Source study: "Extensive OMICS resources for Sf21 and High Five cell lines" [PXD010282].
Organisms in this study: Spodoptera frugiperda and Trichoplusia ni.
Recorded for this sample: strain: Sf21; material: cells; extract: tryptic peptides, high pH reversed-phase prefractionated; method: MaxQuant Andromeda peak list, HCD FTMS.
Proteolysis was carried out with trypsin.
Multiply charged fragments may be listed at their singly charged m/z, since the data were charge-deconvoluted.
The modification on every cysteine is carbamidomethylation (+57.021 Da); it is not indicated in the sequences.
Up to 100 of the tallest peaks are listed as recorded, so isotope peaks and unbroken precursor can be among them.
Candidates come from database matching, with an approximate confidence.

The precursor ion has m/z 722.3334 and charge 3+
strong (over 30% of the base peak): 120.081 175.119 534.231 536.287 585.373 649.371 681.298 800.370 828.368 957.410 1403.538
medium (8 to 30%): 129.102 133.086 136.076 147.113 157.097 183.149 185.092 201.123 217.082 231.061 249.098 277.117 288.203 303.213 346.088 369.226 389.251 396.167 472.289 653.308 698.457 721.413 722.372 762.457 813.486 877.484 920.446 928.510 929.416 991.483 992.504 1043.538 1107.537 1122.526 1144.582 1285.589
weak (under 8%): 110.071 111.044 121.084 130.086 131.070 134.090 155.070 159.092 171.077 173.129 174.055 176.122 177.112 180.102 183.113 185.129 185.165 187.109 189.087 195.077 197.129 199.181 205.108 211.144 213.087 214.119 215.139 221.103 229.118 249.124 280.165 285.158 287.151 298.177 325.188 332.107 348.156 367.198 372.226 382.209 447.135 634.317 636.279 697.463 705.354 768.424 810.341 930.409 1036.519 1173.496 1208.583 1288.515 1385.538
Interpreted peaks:
175.119: y1
288.203: y2
389.251: y3
536.287: y4
649.371: y5
325.188: y5++
762.457: y6
877.484: y7
992.504: y8
1107.537: y9
1208.583: y10
534.231: b4
681.298: b5
828.368: b6
957.410: b7
1173.496: b9
1288.515: b10
1403.538: b11
372.226: y3-NH3
472.289: y4-CH4SO
585.373: y5-CH4SO
698.457: y6-CH4SO
813.486: y7-CH4SO
928.510: y8-CH4SO
1043.538: y9-CH4SO
1144.582: y10-CH4SO
287.151: b2-NH3
1385.538: b11-H2O
653.308: a5
800.370: a6
929.416: a7
189.087: internal TD-CO
197.129: internal TL-H2O
201.123: internal DI-CO
215.139: internal TL
217.082: internal TD
229.118: internal DI
231.061: internal DD
249.124: internal FE-CO
277.117: internal FE
332.107: internal TDD
346.088: internal DDD
447.135: internal TDDD
120.081: Imm-F
121.084: Imm-F 13C
176.122: y1 13C
Plausible peptides: {"FRDDFFETDDDILM(ox)TLR": "99%"}
PTMs: oxidation on M14; Error: +0.0 ppm; Cleavages seen: 13 of 16; From protein: SFRICE_012784 (SFRICE_012784, A0A2H1V5N1); Protein positions: 538-554; Protein's organism: Spodoptera frugiperda; Observed mass: 2163.978 Da